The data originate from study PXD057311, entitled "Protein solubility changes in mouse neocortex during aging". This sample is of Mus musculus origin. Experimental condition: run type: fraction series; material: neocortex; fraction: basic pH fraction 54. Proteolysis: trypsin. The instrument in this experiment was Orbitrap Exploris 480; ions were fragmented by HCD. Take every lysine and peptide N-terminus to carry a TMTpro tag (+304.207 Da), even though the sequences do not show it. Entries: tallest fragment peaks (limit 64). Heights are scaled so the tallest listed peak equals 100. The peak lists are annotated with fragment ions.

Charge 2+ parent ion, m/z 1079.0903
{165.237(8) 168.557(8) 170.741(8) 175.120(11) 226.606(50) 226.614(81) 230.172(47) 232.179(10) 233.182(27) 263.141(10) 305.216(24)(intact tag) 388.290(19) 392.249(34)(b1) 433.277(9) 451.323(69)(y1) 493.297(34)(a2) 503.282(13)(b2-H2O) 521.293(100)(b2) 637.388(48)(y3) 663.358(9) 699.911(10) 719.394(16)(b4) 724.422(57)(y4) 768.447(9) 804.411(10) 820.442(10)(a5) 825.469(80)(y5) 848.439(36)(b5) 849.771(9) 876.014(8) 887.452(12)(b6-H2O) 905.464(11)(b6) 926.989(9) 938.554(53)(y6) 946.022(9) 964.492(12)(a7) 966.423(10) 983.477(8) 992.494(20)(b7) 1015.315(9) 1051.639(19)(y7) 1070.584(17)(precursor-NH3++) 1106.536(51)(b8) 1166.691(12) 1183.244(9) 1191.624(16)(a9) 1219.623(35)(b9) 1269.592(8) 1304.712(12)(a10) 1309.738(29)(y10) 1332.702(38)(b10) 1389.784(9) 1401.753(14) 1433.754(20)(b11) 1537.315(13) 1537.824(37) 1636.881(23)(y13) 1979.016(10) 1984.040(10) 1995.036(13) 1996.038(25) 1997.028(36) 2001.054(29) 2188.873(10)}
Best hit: SEPTEGSNLLTSGEK, confident
PTMs: only the fixed ones | Monoisotopic mass: 2156.1458 Da | Matched intensity: 59% | Bond coverage: 12 of 14 | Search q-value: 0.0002 | From protein: Sodium/hydrogen exchanger 9B2 (Slc9b2, Q5BKR2) | Organism: Mus musculus